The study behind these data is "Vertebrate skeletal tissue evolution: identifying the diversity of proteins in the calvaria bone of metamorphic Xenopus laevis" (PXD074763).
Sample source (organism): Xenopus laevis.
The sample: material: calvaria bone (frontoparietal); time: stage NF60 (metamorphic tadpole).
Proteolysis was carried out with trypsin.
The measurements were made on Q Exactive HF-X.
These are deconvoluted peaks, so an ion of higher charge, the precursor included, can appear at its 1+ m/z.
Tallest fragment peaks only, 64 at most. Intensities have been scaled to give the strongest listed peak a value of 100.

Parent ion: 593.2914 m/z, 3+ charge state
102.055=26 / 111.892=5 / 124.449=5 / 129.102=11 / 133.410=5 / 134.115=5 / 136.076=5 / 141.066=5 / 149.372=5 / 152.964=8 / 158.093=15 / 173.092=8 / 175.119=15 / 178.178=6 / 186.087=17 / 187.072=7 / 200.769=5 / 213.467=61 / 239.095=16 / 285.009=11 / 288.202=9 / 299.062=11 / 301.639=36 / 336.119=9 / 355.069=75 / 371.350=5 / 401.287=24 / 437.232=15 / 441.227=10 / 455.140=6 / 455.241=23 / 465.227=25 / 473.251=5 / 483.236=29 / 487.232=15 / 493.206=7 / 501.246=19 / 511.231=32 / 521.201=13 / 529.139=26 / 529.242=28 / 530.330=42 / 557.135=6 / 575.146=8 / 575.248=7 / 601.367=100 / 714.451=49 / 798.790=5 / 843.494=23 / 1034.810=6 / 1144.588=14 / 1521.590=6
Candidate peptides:
- NADGYIDGEELAEILR 99%
Chemical formula: C76H120N20O29 | Monoisotopic mass: 1776.8530 Da | Mass error: -0.4 ppm | Backbone bonds with an ion: 10 of 15 | Precursor neutral mass: 1776.852 Da | Order not shown by the fragments: N1-A2, D3-Y5, D7-E9
Annotated peaks: 102.055 [Imm-E] | 136.076 [Imm-Y] | 158.093 [a2] | 175.119 [y1] | 186.087 [b2] | 288.202 [y2] | 336.119 [int. DGY] | 401.287 [y3] | 493.206 [a5] | 521.201 [b5] | 530.330 [y4] | 601.367 [y5] | 714.451 [y6] | 843.494 [y7] | 1144.588 [y10]